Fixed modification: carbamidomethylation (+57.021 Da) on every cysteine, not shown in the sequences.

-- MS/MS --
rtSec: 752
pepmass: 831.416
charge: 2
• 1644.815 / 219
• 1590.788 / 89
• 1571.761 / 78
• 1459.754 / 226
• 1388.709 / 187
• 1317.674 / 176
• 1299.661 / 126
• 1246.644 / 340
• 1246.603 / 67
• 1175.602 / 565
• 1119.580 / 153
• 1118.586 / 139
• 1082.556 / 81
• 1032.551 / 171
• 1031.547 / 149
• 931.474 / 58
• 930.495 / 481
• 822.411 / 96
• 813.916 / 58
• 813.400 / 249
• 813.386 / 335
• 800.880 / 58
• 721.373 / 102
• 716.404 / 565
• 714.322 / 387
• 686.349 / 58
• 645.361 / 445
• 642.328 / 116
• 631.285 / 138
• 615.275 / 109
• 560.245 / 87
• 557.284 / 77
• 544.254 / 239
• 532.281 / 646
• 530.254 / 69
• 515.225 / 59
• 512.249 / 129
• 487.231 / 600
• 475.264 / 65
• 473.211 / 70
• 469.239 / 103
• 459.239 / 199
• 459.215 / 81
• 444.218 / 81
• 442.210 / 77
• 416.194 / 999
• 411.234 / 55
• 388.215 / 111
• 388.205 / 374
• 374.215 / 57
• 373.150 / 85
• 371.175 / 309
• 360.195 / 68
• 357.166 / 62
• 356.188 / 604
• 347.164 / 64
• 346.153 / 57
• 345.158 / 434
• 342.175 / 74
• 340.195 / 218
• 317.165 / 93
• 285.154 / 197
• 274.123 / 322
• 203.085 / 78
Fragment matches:
| m/z | ion |
|---|---|
| 374.215 | y3 |
| 475.264 | y4 |
| 532.281 | y5 |
| 645.361 | y6 |
| 716.404 | y7 |
| 930.495 | y9 |
| 1031.547 | y10 |
| 1118.586 | y11 |
| 1175.602 | y12 |
| 1246.644 | y13 |
| 1317.674 | y14 |
| 1388.709 | y15 |
| 1459.754 | y16 |
| 1590.788 | y17 |
| 203.085 | b2 |
| 274.123 | b3 |
| 345.158 | b4 |
| 416.194 | b5 |
| 487.231 | b6 |
| 544.254 | b7 |
| 631.285 | b8 |
| 1299.661 | y14-H2O |
| 686.349 | y15-NH3 2+ |
| 721.373 | y16-H2O 2+ |
| 714.322 | b9-H2O |
| 813.386 | b10-H2O |
| 317.165 | a4 |
| 459.239 | a6 |
| 822.411 | precursor-H2O 2+ |
| 285.154 | internal AAAA |
| 1032.551 | y10 M+1 |
| 1119.580 | y11 M+1 |
Peptide call: AMAAAAGSTVN(+0.98)ALGTAQR (high)
Chemical formula: C67H116N22O25S
Calculated mass: 1660.8203 Da
Intensity explained: 69%
Bonds covered: 14 of 17
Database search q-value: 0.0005
Stretches of unproven order: V10-N11, A16-R18

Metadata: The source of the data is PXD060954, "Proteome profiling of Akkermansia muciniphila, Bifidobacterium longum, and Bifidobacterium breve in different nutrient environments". Sample source (organism): Akkermansia muciniphila ATCC BAA-835. The proteins underwent trypsin digestion. Instrument for these spectra: timsTOF Pro.